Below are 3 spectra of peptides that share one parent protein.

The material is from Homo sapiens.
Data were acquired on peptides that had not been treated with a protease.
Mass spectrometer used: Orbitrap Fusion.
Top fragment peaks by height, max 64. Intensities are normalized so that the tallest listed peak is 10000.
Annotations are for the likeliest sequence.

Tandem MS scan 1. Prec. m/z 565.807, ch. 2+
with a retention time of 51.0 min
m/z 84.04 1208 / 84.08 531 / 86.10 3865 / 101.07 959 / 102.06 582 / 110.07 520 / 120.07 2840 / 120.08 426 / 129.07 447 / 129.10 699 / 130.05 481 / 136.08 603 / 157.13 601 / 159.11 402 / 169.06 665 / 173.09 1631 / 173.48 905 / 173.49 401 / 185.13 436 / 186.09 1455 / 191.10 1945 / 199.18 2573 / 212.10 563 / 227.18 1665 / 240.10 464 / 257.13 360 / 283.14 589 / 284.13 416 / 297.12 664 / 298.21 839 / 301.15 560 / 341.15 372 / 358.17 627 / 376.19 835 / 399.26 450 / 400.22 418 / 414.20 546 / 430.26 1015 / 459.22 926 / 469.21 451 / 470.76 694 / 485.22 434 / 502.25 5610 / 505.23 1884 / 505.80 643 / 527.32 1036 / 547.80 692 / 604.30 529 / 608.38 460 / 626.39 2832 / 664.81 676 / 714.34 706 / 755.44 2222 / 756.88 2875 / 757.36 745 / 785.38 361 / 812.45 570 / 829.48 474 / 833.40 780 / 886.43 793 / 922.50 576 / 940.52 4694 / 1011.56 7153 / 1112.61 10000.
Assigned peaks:
84.04	immonium E-H2O
86.10	immonium L/I
101.07	immonium Q
102.06	y1-H2O
120.07	y1
157.13	LA-CO internal
173.09	y2-H2O
185.13	LA internal
186.09	GQ internal
191.10	y2
199.18	a2
227.18	b2
257.13	GQA internal
298.21	b3
301.15	y3-H2O
358.17	y4-H2O
376.19	y4
399.26	b4
400.22	ATQV internal
414.20	QVEG internal
505.23	y5
527.32	b5
604.30	y6
608.38	b6-H2O
626.39	b6
714.34	y7-H2O
755.44	b7
812.45	b8
833.40	y8
886.43	y9-H2O
922.50	b9-H2O
940.52	b9
1011.56	b10
ID: LLATQVEGQAT - almost certain, 99%

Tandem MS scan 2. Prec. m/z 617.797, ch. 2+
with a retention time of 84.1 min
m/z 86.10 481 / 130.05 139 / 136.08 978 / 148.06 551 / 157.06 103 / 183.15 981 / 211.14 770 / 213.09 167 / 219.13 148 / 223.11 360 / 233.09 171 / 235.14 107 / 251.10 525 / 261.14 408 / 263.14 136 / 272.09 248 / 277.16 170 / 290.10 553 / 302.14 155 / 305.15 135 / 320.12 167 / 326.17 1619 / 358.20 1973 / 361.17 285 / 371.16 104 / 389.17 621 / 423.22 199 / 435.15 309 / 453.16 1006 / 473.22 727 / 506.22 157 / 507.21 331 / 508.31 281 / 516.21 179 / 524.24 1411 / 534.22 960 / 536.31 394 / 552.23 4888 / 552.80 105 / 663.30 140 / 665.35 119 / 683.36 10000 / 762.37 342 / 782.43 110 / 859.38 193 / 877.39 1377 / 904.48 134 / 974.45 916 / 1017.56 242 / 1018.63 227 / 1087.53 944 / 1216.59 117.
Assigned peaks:
86.10	immonium L/I
130.05	y1-H2O
136.08	immonium Y
148.06	y1
183.15	PL-CO internal
211.14	PL internal
213.09	DP internal
223.11	a2
233.09	b2-H2O
251.10	b2
261.14	y2
272.09	SSD-H2O internal
290.10	SSD internal
302.14	SDV internal
320.12	b3-H2O
326.17	PLD internal
358.20	y3
389.17	SSDV internal
423.22	PLDP internal
435.15	b4-H2O
453.16	b4
473.22	y4
524.24	a5
534.22	b5-H2O
536.31	PLDPL internal
552.23	b5
665.35	y6-H2O
683.36	y6
762.37	b7
782.43	y7
859.38	b8-H2O
877.39	b8
974.45	b9
1087.53	b10
ID: YSSDVPLDPLE - almost certain, 99%

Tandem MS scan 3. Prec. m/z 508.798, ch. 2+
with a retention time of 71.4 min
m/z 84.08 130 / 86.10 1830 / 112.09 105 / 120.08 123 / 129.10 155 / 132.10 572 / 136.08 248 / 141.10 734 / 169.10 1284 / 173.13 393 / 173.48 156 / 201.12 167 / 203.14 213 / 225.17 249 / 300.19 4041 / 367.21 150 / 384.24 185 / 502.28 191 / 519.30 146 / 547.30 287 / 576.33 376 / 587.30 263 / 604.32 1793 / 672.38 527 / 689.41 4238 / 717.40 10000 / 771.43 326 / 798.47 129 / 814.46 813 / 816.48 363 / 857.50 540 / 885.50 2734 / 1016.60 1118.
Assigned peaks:
86.10	immonium L/I
112.09	immonium R-NH3
132.10	y1
136.08	immonium Y
141.10	PA-CO internal
169.10	PA internal
203.14	y2
300.19	y3
367.21	b3-NH3
384.24	b3
519.30	a4
547.30	b4
576.33	a5
587.30	b5-NH3
604.32	b5
689.41	a6
717.40	b6
814.46	b7
857.50	a8
885.50	b8
ID: RLNYGIPAI - almost certain, 99%

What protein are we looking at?
Junction plakoglobin (JUP, P14923).

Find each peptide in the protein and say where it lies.
LLATQVEGQAT (101-111), RLNYGIPAI (477-485), YSSDVPLDPLE (705-715).

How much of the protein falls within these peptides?
Sequence coverage is 4% (31 of 745 residues).